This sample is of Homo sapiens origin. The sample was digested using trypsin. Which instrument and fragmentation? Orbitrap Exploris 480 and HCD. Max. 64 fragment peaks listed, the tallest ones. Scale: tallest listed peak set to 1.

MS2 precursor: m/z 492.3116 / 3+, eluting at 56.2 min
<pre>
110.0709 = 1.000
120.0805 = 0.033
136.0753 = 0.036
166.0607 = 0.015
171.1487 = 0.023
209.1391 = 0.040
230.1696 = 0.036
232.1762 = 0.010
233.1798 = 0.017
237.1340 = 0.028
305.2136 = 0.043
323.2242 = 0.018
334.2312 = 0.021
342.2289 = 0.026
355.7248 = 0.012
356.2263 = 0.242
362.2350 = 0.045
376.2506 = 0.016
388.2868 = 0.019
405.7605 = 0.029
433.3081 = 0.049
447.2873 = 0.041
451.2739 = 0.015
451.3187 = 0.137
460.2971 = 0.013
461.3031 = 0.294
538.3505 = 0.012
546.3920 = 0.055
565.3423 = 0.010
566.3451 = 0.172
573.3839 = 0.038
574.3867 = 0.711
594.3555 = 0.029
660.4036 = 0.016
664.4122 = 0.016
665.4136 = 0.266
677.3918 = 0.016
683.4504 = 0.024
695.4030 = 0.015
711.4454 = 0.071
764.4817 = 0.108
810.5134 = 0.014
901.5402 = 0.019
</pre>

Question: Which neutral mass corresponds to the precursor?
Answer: Neutral mass = 3 × (m/z − 1.00728) = 1473.913 Da.

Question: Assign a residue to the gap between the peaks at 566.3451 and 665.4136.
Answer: The peaks are 99.0685 apart, matching valine (V) with residue mass 99.0684.

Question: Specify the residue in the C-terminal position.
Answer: Lysine, symbol K.

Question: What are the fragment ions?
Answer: 451.3187 -> y1 +K[TMTpro] | 566.3451 -> y2 +D | 665.4136 -> y3 +V | 764.4817 -> y4 +V | 901.5402 -> y5 +H | 451.2739 -> y5^2 | 362.2350 -> b1 +[TMTpro]-G | 461.3031 -> b2 +V | 574.3867 -> b3 +I | 711.4454 -> b4 +H | 356.2263 -> b4^2 | 810.5134 -> b5 +V | 405.7605 -> b5^2 | 433.3081 -> a2 | 546.3920 -> a3 | 683.4504 -> a4 | 209.1391 -> int. HV-CO | 237.1340 -> int. HV | 110.0709 -> imm H | 305.2136 -> intact tag

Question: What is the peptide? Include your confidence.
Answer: [TMTpro]-GVIHVVDK[TMTpro] (0.99)

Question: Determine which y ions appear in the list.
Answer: y1, y2, y3, y4 and y5.

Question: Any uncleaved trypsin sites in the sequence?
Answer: No missed cleavages.